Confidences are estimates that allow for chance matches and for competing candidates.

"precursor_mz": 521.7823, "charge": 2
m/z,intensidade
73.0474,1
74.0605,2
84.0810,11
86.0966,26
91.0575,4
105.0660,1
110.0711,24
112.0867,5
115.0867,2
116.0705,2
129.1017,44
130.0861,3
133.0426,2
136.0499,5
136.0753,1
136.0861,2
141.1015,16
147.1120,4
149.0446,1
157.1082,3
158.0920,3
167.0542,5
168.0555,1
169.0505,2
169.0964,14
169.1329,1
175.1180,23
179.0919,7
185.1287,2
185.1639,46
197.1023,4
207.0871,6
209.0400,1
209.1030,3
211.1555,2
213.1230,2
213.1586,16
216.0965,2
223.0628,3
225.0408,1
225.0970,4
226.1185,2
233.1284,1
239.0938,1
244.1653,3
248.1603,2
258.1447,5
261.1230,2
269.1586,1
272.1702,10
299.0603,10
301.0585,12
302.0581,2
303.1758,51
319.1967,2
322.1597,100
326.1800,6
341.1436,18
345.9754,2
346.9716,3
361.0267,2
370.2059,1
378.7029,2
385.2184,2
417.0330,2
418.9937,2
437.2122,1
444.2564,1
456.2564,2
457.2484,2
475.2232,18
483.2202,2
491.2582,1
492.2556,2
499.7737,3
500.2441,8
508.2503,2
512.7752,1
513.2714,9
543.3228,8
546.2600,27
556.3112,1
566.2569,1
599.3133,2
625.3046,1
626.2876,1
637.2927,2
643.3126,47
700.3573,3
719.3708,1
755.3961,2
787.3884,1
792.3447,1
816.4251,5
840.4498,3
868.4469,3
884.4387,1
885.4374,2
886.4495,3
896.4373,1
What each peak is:
y1 +R: 175.12
y4 +TPA: 444.26
y5 +V: 543.32
y7 +ED: 787.39
y8 +V: 886.45
b3 +RVE: 385.22
b4 +D: 500.24
b5 +V: 599.31
b6 +T: 700.36
b8 +PA: 868.45
y1-H2O: 157.11
y1-NH3: 158.09
y3-NH3: 326.18
b4-NH3: 483.22
a8: 840.45
precursor-H2O^2: 512.78
precursor-NH3^2: 513.27
T immonium: 74.06
R-NH3 immonium: 112.09
Best match: RVEDVTPAR (confidence 0.90)
Mods: none
Theoretical neutral mass: 1041.5567 Da
Error: -6.4 ppm
Share of listed intensity explained: 12%
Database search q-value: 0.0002
Protein: DNA polymerase I (polA, A0A0K2GIU7)
Position in protein: 212-220
Species: Nitrospira moscoviensis

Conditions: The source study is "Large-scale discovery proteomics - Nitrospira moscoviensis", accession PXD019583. Sampled organism(s): Nitrospira moscoviensis. Recorded for this sample: run type: fraction series; strain: M-1; genome: NZ_CP011801.1; material: cells; medium: NOB mineral salts medium with nitrite; setting: membrane bioreactor, steady state; extract: soluble protein fraction, high pH reversed-phase fractionated; fraction: high pH fraction 2. Protease: trypsin. For these measurements the instrument was Q Exactive.